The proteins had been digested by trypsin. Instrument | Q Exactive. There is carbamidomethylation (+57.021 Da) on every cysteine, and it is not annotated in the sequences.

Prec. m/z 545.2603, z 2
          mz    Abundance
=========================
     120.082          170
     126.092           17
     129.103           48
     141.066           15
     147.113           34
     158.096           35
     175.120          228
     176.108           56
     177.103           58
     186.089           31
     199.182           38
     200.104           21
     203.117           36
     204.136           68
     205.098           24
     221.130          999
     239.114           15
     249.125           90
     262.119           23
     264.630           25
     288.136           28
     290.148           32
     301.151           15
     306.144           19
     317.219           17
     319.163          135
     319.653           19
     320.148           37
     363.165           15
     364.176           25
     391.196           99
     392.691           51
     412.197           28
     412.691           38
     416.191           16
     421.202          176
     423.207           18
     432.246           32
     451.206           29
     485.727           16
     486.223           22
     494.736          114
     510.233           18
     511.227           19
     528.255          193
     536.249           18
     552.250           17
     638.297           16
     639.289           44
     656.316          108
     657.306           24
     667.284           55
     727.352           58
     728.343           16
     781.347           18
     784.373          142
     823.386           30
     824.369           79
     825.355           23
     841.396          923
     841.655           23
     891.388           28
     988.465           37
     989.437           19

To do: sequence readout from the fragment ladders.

From precursor m/z 545.2603 and charge 2+, the neutral mass comes to 1088.506 Da.

y ions read from the C-terminal end; the starting point is water plus a proton (19.018):
y1 175.120: +156.102 = R
y2 290.148: +115.028 = D
y3 391.196: +101.048 = T
y4 528.255: +137.059 = H
y5 656.316: +128.061 = Q
y6 727.352: +71.036 = A
y7 784.373: +57.021 = G
y8 841.396: +57.023 = G
y9 988.465: +147.069 = F
The whole peptide (MH+) lies 101.05 above the last y ion, matching T

b series | from N-terminus | start H+ (1.007):
b2 249.125: +248.118 = a gap consistent with F + T
b3 306.144: +57.019 = G
b4 363.165: +57.021 = G

The spectrum matches TFGGAQHTDR, whose calculated mass is 1088.500 Da.

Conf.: 99%
Labelled peaks: 120.082: imm F, 158.096: y1-NH3, 175.120: y1, 177.103: internal FG-CO, 186.089: internal GGA, 200.104: internal AQ, 205.098: internal FG, 221.130: a2, 239.114: internal HT, 249.125: b2, 262.119: internal FGG, 288.136: b3-H2O, 290.148: y2, 306.144: b3, 319.653: y5-H2O^2, 320.148: y5-NH3^2, 363.165: b4, 364.176: y6^2, 391.196: y3, 392.691: y7^2, 412.197: y8-H2O^2, 412.691: y8-NH3^2, 416.191: b5-H2O, 421.202: y8^2, 485.727: y9-H2O^2, 486.223: y9-NH3^2, 494.736: y9^2, 511.227: y4-NH3, 528.255: y4, 639.289: y5-NH3, 656.316: y5, 727.352: y6, 784.373: y7, 823.386: y8-H2O, 824.369: y8-NH3, 841.396: y8, 988.465: y9